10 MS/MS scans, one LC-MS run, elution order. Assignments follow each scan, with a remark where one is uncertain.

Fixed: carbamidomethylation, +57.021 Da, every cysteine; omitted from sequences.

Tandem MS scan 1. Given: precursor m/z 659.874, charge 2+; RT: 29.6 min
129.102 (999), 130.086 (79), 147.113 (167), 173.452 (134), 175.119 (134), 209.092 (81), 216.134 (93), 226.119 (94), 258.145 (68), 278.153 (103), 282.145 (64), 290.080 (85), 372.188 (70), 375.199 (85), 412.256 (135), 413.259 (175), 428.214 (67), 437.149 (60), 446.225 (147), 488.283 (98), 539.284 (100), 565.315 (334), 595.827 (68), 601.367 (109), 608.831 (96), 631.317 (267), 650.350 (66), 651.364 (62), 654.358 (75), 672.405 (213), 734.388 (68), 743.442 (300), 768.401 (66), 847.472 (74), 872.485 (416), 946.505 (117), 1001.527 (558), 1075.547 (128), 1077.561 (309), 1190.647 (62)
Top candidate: KITELKNDVMK
Certainty: 0.99
Close rivals: none
Organism: Sulfurospirillum multivorans
Labelled peaks: 129.10 -> y1-H2O, 1077.56 -> y9, 147.11 -> y1, 278.15 -> y2, 539.28 -> y9++, 130.09 -> y1-NH3, 847.47 -> y7, 595.83 -> y10++, 734.39 -> y6, 651.36 -> prec-NH3++, 1190.65 -> y10
Further peaks fit a co-eluting peptide: TSKEEAALLAER, 2+, precursor 659.36. Ions: 175.12 -> y1, 375.20 -> y3, 446.23 -> b4, 488.28 -> y4, 601.37 -> y5, 672.41 -> y6, 743.44 -> y7, 872.49 -> y8, 1001.53 -> y9

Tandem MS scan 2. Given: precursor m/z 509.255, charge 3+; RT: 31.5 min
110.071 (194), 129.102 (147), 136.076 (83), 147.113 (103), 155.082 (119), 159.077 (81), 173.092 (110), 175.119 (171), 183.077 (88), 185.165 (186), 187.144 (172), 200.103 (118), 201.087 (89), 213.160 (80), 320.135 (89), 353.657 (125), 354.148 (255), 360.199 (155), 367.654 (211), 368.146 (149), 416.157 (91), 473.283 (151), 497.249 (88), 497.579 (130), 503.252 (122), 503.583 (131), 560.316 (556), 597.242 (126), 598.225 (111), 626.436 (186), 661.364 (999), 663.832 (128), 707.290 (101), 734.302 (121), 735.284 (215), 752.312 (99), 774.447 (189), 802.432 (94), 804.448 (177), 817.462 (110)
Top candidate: QAHYDHLTSLANR
Certainty: 0.99
Close rivals: none
Labelled peaks: 661.36 -> y6, 560.32 -> y5, 735.28 -> b6-NH3, 367.65 -> b6-H2O++, 110.07 -> imm. H, 774.45 -> y7, 175.12 -> y1, 360.20 -> y3, 473.28 -> y4, 368.15 -> b6-NH3++, 503.58 -> prec-NH3+++, 663.83 -> y11++, 597.24 -> b5-H2O, 503.25 -> prec-H2O+++, 734.30 -> b6-H2O, 200.10 -> b2, 598.23 -> b5-NH3, 752.31 -> b6, 416.16 -> internal HYD, 320.14 -> b3-NH3, 183.08 -> b2-NH3, 136.08 -> imm. Y

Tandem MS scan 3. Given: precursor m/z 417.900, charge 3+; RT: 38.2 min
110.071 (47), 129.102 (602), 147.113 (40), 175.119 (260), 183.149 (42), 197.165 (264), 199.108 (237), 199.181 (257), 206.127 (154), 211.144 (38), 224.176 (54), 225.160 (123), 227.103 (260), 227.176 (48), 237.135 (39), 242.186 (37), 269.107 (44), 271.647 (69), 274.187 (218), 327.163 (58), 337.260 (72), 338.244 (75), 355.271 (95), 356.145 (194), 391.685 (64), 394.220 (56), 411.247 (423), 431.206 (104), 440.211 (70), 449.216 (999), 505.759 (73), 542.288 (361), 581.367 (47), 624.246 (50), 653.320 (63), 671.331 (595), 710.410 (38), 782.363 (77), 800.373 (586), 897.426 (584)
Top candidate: KLLPEEMHVR
Certainty: 0.99
Close rivals: none
Organism: Sulfurospirillum multivorans
Labelled peaks: 449.22 -> y7++, 671.33 -> y5, 800.37 -> y6, 897.43 -> y7, 411.25 -> y3, 542.29 -> y4, 227.10 -> internal PE, 175.12 -> y1, 199.18 -> internal LL-CO, 199.11 -> internal PE-CO, 274.19 -> y2, 356.15 -> internal PEE, 206.13 -> y3++, 225.16 -> b2-NH3, 355.27 -> b3, 782.36 -> y6-H2O, 338.24 -> b3-NH3, 505.76 -> y8++, 337.26 -> b3-H2O, 440.21 -> y7-H2O++, 271.65 -> y4++, 391.69 -> y6-H2O++, 653.32 -> y5-H2O, 327.16 -> y5-H2O++, 394.22 -> y3-NH3, 224.18 -> b2-H2O, 624.25 -> internal PEEMH, 227.18 -> internal LL, 110.07 -> imm. H, 581.37 -> b5, 269.11 -> internal MH, 183.15 -> internal LP-CO, 237.14 -> internal HV, 211.14 -> internal LP, 710.41 -> b6, 242.19 -> b2

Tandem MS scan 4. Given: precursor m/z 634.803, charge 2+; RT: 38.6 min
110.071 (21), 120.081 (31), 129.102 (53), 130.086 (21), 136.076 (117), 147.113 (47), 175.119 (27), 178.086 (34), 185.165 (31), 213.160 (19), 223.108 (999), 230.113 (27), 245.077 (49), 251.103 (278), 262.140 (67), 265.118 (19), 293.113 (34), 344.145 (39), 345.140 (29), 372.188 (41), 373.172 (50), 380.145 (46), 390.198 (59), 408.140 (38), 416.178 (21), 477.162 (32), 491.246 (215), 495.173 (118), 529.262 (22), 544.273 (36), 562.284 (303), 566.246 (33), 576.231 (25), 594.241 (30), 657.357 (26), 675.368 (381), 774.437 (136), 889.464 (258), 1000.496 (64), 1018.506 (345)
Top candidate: SYEDVLATQDK
Certainty: 0.99
Close rivals: none
Organism: Sulfurospirillum multivorans
Labelled peaks: 223.11 -> a2, 675.37 -> y6, 1018.51 -> y9, 562.28 -> y5, 251.10 -> b2, 889.46 -> y8, 491.25 -> y4, 774.44 -> y7, 495.17 -> b4, 136.08 -> imm. Y, 262.14 -> y2, 1000.50 -> y9-H2O, 390.20 -> y3, 129.10 -> y1-H2O, 373.17 -> y3-NH3, 245.08 -> internal ED, 147.11 -> y1, 380.15 -> b3, 372.19 -> y3-H2O, 344.15 -> internal EDV, 408.14 -> internal YED, 544.27 -> y5-H2O, 293.11 -> internal YE, 566.25 -> a5, 477.16 -> b4-H2O, 185.17 -> internal VL-CO, 594.24 -> b5, 345.14 -> internal TQD, 230.11 -> internal TQ, 657.36 -> y6-H2O, 576.23 -> b5-H2O, 416.18 -> internal ATQD, 130.09 -> y1-NH3, 265.12 -> internal YE-CO, 213.16 -> internal VL

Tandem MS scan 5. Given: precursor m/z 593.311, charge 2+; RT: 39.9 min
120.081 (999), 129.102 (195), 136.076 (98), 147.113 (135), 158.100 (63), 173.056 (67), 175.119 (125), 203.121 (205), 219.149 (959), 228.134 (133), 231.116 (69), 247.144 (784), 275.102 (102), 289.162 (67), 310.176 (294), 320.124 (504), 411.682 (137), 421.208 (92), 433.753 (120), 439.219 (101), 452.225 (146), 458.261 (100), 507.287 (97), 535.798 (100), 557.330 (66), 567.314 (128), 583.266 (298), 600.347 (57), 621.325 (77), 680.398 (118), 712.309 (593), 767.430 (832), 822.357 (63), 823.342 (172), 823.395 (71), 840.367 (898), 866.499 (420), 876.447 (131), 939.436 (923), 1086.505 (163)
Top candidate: DGFVSLKEYK
Certainty: 0.99
Close rivals: none
Organism: Sulfurospirillum multivorans
Labelled peaks: 120.08 -> imm. F, 767.43 -> y6, 320.12 -> b3, 866.50 -> y7, 310.18 -> y2, 129.10 -> y1-H2O, 147.11 -> y1, 876.45 -> b8, 567.31 -> y4, 433.75 -> y7++, 680.40 -> y5, 439.22 -> y3, 535.80 -> y9++, 458.26 -> internal SLKE, 136.08 -> imm. Y, 507.29 -> y8++, 421.21 -> y3-H2O, 173.06 -> b2
Further peaks fit a co-eluting peptide: VFVQEMYNR, 2+, precursor 593.29. Ions: 175.12 -> y1, 247.14 -> b2, 289.16 -> y2, 452.23 -> y3, 583.27 -> y4, 712.31 -> y5, 840.37 -> y6, 939.44 -> y7, 1086.51 -> y8

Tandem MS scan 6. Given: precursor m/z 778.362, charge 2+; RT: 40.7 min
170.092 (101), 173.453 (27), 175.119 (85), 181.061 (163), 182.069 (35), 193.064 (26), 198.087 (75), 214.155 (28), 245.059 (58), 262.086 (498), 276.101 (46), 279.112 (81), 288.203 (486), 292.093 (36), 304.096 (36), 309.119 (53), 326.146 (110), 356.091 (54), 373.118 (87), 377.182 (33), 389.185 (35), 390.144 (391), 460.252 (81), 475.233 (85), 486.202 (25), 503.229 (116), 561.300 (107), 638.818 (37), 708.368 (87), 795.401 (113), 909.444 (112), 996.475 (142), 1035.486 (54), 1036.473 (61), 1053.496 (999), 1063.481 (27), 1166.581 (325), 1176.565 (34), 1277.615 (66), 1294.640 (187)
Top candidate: NM(+15.99)QIGSNSFTGDIR
Certainty: 0.99
Close rivals: none
Organism: Sulfurospirillum multivorans
Labelled peaks: 1053.50 -> y10, 262.09 -> b2, 288.20 -> y2, 390.14 -> b3, 1166.58 -> y11, 1294.64 -> y12, 996.48 -> y9, 503.23 -> b4, 795.40 -> y7, 909.44 -> y8, 326.15 -> b3-CH4SO, 561.30 -> y5, 373.12 -> b3-NH3, 708.37 -> y6, 475.23 -> a4, 175.12 -> y1, 460.25 -> y4, 198.09 -> b2-CH4SO, 1277.62 -> y12-NH3, 1036.47 -> y10-NH3, 245.06 -> b2-NH3, 1035.49 -> y10-H2O, 276.10 -> internal M(+15.99)Q, 638.82 -> y12-H2O++, 389.19 -> internal M(+15.99)QI, 486.20 -> b4-NH3

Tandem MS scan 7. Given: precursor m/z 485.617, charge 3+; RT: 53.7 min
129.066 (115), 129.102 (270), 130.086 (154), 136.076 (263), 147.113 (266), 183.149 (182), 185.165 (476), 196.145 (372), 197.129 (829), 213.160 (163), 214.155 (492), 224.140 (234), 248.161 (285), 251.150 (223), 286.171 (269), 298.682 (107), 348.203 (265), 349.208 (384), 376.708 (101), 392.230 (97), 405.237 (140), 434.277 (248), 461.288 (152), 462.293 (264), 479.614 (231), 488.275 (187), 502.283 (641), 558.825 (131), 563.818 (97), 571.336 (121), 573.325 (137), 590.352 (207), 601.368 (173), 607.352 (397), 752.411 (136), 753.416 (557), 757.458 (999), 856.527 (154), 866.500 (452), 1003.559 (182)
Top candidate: QLPLHLYQITTK
Certainty: 0.99
Close rivals: none
Labelled peaks: 502.28 -> y8++, 753.42 -> y6, 214.16 -> a2, 866.50 -> y7, 607.35 -> y10++, 349.21 -> y3, 248.16 -> y2, 129.10 -> y1-H2O, 286.17 -> b5-H2O++, 147.11 -> y1, 348.20 -> internal PLH, 462.29 -> y4, 136.08 -> imm. Y, 434.28 -> b4-H2O, 224.14 -> b2-H2O, 479.61 -> prec-H2O+++, 251.15 -> internal LH, 590.35 -> y5, 488.28 -> b8-H2O++, 1003.56 -> y8, 130.09 -> y1-NH3, 461.29 -> internal LPLH, 405.24 -> y10+++, 573.33 -> y5-NH3, 752.41 -> internal PLHLYQ, 558.83 -> y9++, 571.34 -> b5-H2O

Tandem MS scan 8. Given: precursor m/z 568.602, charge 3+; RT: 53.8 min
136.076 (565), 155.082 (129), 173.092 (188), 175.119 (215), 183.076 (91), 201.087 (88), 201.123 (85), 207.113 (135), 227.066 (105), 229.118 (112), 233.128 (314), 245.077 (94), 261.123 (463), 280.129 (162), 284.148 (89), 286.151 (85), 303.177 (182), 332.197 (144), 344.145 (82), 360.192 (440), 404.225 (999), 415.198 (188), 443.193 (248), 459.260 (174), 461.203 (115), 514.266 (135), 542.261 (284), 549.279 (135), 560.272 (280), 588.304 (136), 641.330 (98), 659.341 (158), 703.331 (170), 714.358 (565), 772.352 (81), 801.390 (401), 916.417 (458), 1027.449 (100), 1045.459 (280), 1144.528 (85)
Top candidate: EAPYVVEDSFYTQR
Certainty: 0.99
Close rivals: none
Organism: Sulfurospirillum multivorans
Labelled peaks: 404.23 -> y3, 136.08 -> imm. Y, 714.36 -> y5, 261.12 -> internal PY, 916.42 -> y7, 360.19 -> internal PYV, 801.39 -> y6, 233.13 -> internal PY-CO, 542.26 -> b5-H2O, 1045.46 -> y8, 560.27 -> b5, 443.19 -> b4-H2O, 175.12 -> y1, 173.09 -> a2, 303.18 -> y2, 459.26 -> internal PYVV, 703.33 -> internal PYVVED, 280.13 -> b3-H2O, 659.34 -> b6, 588.30 -> internal PYVVE, 549.28 -> y4-H2O, 461.20 -> b4, 229.12 -> internal VE, 227.07 -> internal ED-H2O, 1027.45 -> y8-H2O, 641.33 -> b6-H2O, 245.08 -> internal ED, 183.08 -> b2-H2O, 284.15 -> y4++, 201.09 -> b2, 1144.53 -> y9, 201.12 -> internal VE-CO, 286.15 -> y2-NH3, 344.15 -> internal VED

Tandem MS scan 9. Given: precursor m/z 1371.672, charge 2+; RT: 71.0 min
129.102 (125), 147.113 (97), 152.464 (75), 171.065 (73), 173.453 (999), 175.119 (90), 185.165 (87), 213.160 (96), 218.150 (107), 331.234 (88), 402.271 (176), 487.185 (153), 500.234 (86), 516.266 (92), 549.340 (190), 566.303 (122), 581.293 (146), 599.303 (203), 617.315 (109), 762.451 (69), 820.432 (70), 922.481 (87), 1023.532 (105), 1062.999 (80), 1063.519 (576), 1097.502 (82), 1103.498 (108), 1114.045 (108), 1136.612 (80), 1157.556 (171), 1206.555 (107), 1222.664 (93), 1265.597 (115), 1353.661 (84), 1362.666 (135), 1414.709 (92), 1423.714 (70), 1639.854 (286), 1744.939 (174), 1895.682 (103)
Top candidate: IVTDSTPMEEPKDYLTCNVFALAK
Certainty: 0.99
Close rivals: none
Organism: Sulfurospirillum multivorans
Labelled peaks: 1063.52 -> y18++, 1639.85 -> y14, 599.30 -> b6-H2O, 549.34 -> y5, 402.27 -> y4, 1157.56 -> y20++, 487.19 -> internal PMEE, 1362.67 -> prec-H2O++, 129.10 -> y1-H2O, 1265.60 -> y22++, 617.32 -> b6, 1114.05 -> y19++, 1103.50 -> b10, 218.15 -> y2, 1206.56 -> b21++, 1023.53 -> y9, 147.11 -> y1, 213.16 -> b2, 516.27 -> b5, 1414.71 -> y12, 331.23 -> y3, 922.48 -> y8, 185.17 -> a2, 1097.50 -> b19++, 1136.61 -> y10, 820.43 -> y14++, 762.45 -> y7

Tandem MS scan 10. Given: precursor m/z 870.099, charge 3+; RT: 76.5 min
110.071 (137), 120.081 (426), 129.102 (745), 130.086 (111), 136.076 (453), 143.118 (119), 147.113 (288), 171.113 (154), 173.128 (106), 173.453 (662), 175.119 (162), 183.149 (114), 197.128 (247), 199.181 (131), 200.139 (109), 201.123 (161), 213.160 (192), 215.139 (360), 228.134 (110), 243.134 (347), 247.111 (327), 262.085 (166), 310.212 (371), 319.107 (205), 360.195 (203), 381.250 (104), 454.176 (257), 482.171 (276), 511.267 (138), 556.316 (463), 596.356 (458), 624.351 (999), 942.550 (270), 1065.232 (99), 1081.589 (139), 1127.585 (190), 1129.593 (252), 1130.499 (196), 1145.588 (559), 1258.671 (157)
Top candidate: ELILNDTKYFIQYDDSNELFK
Certainty: 0.60
Close rivals: none
Labelled peaks: 129.10 -> y1-H2O, 136.08 -> imm. Y, 120.08 -> imm. F, 215.14 -> a2, 243.13 -> b2, 147.11 -> y1, 360.20 -> y6-H2O++, 1130.50 -> y9, 130.09 -> y1-NH3
Further peaks fit a co-eluting peptide: CTGYIPLVDAVM(+15.99)DAAK, 2+, precursor 870.42. Ions: 262.09 -> b2, 319.11 -> b3, 482.17 -> b4, 1145.59 -> y11, 1258.67 -> y12

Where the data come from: Species in the dataset: Sulfurospirillum multivorans and Sulfurospirillum cavolei NBRC 109482. The sample: material: cells; extract: crude extract, short SDS gel cleanup. The digestion used trypsin. Spectra were acquired by HCD fragmentation; the instrument was Orbitrap Fusion.